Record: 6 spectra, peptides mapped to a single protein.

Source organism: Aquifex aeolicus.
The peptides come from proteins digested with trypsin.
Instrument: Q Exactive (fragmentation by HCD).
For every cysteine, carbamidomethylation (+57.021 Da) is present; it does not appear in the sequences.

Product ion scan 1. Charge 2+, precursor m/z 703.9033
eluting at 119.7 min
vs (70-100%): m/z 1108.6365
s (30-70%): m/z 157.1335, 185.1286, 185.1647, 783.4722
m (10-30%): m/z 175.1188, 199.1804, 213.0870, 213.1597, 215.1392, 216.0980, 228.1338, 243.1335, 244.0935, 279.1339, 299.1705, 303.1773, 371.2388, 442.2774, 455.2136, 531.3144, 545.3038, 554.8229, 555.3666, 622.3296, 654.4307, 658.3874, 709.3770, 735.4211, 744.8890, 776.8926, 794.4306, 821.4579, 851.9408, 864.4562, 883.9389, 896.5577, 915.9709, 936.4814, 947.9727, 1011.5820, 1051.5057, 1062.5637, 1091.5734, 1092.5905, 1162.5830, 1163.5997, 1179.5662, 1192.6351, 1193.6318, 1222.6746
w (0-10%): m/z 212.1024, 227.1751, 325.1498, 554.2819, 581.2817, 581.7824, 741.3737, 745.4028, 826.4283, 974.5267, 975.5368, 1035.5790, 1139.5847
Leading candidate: ALNPDIEVLAPVR (prob. 0.99)
Peak identities:
- a2+, 157.13
- y1+, 175.12
- b2+, 185.13
- b3+, 299.17
- y3+, 371.24
- y4+, 442.28
- internal-PDIE, 455.21
- internal-PDIEV, 554.28
- y10++, 554.82
- y5+, 555.37
- y6+, 654.43
- y7+, 783.47
- y8+, 896.56
- y9+, 1011.58
- y10+, 1108.64
- y11+, 1222.67

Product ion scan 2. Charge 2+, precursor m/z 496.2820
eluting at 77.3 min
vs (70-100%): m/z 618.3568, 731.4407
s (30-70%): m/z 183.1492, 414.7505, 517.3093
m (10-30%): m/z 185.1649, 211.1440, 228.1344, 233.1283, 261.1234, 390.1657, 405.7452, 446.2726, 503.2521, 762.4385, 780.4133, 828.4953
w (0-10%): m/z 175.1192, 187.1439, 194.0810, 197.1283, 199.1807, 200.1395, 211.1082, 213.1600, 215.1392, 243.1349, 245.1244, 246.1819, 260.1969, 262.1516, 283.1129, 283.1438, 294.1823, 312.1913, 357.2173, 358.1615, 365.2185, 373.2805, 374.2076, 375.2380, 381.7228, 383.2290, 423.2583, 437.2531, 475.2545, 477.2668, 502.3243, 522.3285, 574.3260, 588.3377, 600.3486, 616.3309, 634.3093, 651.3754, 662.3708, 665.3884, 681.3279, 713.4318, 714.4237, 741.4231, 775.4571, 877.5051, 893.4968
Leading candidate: YPLTAALSR (prob. 0.99)
Peak identities:
- y1+, 175.12
- internal-PL-CO, 183.15
- internal-LT-CO, 187.14
- internal-LT-H2O, 197.13
- internal-PL, 211.14
- internal-LT, 215.14
- a2+, 233.13
- y2-NH3+, 245.12
- b2+, 261.12
- y2+, 262.15
- internal-PLT-H2O, 294.18
- internal-PLT, 312.19
- y7-H2O++, 357.22
- b3+, 374.21
- y3+, 375.24
- internal-PLTA, 383.23
- y8-H2O++, 405.75
- y8++, 414.75
- y4+, 446.27
- b4+, 475.25
- y5+, 517.31
- y6-H2O+, 600.35
- y6+, 618.36
- y7-H2O+, 713.43
- y7+, 731.44
- y8+, 828.50

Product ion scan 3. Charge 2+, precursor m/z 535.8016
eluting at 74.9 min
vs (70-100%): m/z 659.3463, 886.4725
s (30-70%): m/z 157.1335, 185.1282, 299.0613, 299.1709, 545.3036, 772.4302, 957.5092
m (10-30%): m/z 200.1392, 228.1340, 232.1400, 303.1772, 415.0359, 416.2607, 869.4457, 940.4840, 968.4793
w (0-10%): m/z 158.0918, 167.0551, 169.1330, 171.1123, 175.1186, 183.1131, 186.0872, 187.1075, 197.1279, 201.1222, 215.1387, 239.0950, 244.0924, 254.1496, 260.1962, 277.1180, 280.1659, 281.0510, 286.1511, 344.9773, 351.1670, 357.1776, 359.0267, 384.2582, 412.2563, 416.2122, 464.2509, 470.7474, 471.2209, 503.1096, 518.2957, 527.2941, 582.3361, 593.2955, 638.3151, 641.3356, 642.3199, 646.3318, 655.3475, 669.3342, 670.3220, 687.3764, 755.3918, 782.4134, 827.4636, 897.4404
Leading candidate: IANLNEIAGR (prob. 0.99)
Peak identities:
- a2+, 157.13
- y1-NH3+, 158.09
- y1+, 175.12
- b2+, 185.13
- internal-AN, 186.09
- internal-NL-CO, 200.14
- internal-NL, 228.13
- y2+, 232.14
- internal-NE, 244.09
- y3-NH3+, 286.15
- b3+, 299.17
- y3+, 303.18
- internal-LNE, 357.18
- a4+, 384.26
- b4+, 412.26
- y4+, 416.26
- y9-NH3++, 470.75
- internal-NLNE, 471.22
- y5+, 545.30
- b6-NH3+, 638.32
- y6-H2O+, 641.34
- y6-NH3+, 642.32
- y6+, 659.35
- y7+, 772.43
- y8-NH3+, 869.45
- y8+, 886.47
- y9-NH3+, 940.48
- y9+, 957.51

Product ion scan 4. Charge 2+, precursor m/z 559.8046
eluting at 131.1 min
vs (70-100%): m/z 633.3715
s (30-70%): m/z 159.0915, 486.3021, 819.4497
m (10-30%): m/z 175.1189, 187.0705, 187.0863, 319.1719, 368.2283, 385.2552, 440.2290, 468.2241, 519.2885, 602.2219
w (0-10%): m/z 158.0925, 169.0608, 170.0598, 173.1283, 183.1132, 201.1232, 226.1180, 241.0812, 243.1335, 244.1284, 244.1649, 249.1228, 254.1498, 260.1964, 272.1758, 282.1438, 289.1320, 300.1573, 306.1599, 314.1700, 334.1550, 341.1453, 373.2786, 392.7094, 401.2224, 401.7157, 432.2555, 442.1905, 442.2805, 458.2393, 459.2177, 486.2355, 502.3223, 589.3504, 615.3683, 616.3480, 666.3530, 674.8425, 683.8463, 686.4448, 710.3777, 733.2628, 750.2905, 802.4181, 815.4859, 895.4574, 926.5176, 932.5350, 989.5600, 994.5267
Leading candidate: EGLWFTPLR (prob. 0.99)
Peak identities:
- y1-NH3+, 158.09
- W immonium, 159.09
- b2-H2O+, 169.06
- y1+, 175.12
- b2+, 187.07
- internal-FT, 249.12
- b3-H2O+, 282.14
- b3+, 300.16
- internal-WF-CO, 306.16
- internal-WF, 334.16
- y3-NH3+, 368.23
- y3+, 385.26
- y6-H2O++, 401.22
- y6-NH3++, 401.72
- a4+, 458.24
- b4-H2O+, 468.22
- b4+, 486.24
- y4+, 486.30
- y5-H2O+, 615.37
- y5-NH3+, 616.35
- y5+, 633.37
- y6-NH3+, 802.42
- y6+, 819.45
- y7+, 932.54
- y8+, 989.56

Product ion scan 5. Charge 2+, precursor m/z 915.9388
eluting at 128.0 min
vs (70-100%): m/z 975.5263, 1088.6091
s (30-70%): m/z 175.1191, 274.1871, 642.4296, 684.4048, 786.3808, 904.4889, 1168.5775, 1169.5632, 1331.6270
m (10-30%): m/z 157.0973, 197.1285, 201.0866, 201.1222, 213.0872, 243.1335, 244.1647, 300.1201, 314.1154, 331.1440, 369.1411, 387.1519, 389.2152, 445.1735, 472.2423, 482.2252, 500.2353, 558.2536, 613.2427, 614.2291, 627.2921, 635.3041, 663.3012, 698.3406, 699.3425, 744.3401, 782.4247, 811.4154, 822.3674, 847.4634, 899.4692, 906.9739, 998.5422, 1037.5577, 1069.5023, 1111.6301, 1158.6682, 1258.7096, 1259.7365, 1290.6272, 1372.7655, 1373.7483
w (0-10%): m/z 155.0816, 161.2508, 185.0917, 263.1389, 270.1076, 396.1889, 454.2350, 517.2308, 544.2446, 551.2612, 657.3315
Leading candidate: SPN(deam)SLYVEELATYSEK (prob. 0.99)
Peak identities:
- a2+, 157.10
- b2+, 185.09
- b3+, 300.12
- b4-H2O+, 369.14
- b4+, 387.15
- a5+, 472.24
- b5-H2O+, 482.23
- b5+, 500.24
- y5+, 627.29
- a6+, 635.30
- b6+, 663.30
- y6+, 698.34
- y7+, 811.42
- y9+, 1069.50
- y10+, 1168.58
- y11+, 1331.63

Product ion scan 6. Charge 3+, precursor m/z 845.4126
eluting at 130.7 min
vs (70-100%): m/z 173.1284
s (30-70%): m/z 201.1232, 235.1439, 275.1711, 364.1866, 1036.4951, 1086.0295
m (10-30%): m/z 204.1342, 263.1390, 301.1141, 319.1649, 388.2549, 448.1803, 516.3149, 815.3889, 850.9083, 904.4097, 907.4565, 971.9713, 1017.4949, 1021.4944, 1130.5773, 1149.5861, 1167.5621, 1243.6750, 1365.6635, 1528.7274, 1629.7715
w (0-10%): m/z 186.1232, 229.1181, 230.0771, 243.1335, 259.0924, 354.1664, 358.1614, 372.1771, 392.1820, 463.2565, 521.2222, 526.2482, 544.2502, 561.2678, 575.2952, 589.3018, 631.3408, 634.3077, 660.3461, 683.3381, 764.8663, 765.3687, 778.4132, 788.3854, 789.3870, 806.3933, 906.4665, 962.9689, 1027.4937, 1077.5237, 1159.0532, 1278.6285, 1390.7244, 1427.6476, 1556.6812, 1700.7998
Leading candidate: SLYVEELATYSEKDQFDQIAGK (prob. 0.99)
Peak identities:
- a2+, 173.13
- y2-H2O+, 186.12
- b2+, 201.12
- y2+, 204.13
- internal-VE, 229.12
- internal-YV-CO, 235.14
- internal-EL, 243.13
- internal-EE, 259.09
- internal-YV, 263.14
- y3+, 275.17
- internal-EEL-H2O, 354.17
- internal-VEE, 358.16
- b3+, 364.19
- internal-EEL, 372.18
- y4+, 388.25
- internal-YVE, 392.18
- b4+, 463.26
- y5+, 516.31
- internal-YVEE, 521.22
- y10++, 575.30
- y6+, 631.34
- y12++, 683.34
- y13++, 764.87
- y13++ M+1, 765.37
- y7+, 778.41
- y14-H2O++, 806.39
- y14++, 815.39
- y15++, 850.91
- y8+, 906.47
- y16++, 907.46
- y17-H2O++, 962.97
- y17++, 971.97
- y9+, 1021.49
- y18-H2O++, 1027.49
- y18++, 1036.50
- y19-NH3++, 1077.52
- y19++, 1086.03
- y10+, 1149.59
- y20-NH3++, 1159.05
- y20++, 1167.56
- y11+, 1278.63
- y12+, 1365.66
- y13+, 1528.73
- y14+, 1629.77
- y15+, 1700.80

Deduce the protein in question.
Argininosuccinate synthase (argG, O67213).

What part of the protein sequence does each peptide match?
YPLTAALSR (86-94), ALNPDIEVLAPVR (133-145), IANLNEIAGR (242-251), EGLWFTPLR (315-323), SPNSLYVEELATYSEK (357-372), SLYVEELATYSEKDQFDQIAGK (360-381).

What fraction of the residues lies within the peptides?
Out of 401 residues, 66; that is 16%.